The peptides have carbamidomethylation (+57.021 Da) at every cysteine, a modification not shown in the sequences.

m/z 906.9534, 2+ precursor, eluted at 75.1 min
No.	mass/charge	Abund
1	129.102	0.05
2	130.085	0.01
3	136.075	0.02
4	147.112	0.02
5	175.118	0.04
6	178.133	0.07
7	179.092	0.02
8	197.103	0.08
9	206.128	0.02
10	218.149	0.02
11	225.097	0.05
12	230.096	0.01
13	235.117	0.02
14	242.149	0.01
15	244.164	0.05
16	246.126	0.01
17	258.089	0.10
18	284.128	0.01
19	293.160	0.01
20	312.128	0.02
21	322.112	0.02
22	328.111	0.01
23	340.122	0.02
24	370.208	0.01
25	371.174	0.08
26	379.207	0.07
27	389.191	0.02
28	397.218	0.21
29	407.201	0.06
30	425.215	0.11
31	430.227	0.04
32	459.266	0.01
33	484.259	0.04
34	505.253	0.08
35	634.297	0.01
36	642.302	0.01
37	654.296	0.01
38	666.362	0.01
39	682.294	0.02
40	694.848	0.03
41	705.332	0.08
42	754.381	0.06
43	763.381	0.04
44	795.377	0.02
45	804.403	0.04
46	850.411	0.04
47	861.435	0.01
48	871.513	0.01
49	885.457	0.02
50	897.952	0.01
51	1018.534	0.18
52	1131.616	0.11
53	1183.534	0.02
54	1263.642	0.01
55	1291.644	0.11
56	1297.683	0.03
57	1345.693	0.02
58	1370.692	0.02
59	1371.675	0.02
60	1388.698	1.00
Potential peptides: {"LSSHPCIITVAEMGAAR": "very strong, 99%"}
PTMs: only the fixed ones
Formula: C76H129N23O24S2
Calculated mass: 1811.9022 Da
Mass error: -5.5 ppm
Matched intensity: 80%
Bonds covered: 11 of 16
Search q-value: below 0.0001
Protein: TRAP1 (MEDL_12079, A0A8S3QNR0)
Measured neutral mass: 1811.892 Da
Ions assigned:
y1	175.118
int SH-CO	197.103
int SH	225.097
int PC-CO	230.096
int HP	235.117
int PC	258.089
int SSH	312.128
int PCI	371.174
a4	397.218
b4-H2O	407.201
b4	425.215
int PCII	484.259
y5	505.253
y6	634.297
a6	654.296
b6	682.294
y13(2+)	694.848
y7	705.332
y14-H2O(2+)	754.381
y14(2+)	763.381
b7	795.377
y8	804.403
y16(2+)	850.411
precursor-H2O(2+)	897.952
y10	1018.534
y11	1131.616
y12	1291.644
y13-H2O	1370.692
y13-NH3	1371.675
y13	1388.698

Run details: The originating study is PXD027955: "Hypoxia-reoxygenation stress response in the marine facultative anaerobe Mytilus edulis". Sample from Mytilus edulis. Sample details: material: digestive gland mitochondria; extract: phosphoprotein enrichment; treatment: hypoxia-reoxygenation (10 min anoxia, 15 min reoxygenation). The peptides come from proteins digested with trypsin. Tandem mass spectra were obtained on Q Exactive.